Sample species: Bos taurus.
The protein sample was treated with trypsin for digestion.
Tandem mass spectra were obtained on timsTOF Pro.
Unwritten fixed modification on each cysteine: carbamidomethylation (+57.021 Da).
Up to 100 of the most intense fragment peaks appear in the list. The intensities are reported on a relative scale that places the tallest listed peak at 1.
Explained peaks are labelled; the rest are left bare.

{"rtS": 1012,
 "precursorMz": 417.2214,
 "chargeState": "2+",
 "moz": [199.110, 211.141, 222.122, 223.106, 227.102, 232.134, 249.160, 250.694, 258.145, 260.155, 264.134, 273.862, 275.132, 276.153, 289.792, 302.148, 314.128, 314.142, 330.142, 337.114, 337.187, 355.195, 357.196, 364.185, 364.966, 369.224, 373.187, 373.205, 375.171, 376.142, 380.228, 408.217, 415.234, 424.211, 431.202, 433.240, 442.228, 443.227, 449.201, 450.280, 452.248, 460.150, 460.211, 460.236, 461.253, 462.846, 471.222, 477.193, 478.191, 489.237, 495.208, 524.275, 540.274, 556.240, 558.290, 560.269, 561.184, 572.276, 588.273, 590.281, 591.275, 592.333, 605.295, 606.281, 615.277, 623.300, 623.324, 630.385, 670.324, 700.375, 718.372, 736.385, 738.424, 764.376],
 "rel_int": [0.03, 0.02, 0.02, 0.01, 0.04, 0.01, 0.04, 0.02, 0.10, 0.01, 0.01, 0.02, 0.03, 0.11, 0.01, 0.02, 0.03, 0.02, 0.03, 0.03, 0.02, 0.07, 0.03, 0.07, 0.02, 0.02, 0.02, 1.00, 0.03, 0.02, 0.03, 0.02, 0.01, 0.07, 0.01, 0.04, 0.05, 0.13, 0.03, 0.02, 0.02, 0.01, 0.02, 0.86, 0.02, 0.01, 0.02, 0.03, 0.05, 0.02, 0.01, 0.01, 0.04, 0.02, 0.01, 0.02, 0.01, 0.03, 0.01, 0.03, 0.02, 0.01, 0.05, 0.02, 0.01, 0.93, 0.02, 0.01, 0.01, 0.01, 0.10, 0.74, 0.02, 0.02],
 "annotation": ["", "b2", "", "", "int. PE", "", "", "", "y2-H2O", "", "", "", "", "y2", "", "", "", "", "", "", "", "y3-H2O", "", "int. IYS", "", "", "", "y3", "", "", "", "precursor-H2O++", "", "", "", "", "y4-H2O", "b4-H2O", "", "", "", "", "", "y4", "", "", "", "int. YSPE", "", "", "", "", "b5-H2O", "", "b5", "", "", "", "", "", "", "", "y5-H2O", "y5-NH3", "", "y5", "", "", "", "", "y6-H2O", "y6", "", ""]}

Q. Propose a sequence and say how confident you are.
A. PIYSPEK
Match confidence: 0.99

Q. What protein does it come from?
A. Lysyl endopeptidase (Q7M135, Lysobacter enzymogenes), residues 197 to 203; it is shared, with other genes numbering 2.

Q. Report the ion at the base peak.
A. Peak m/z 373.205 -> y3: the last 3 residues (PEK), charge 1+.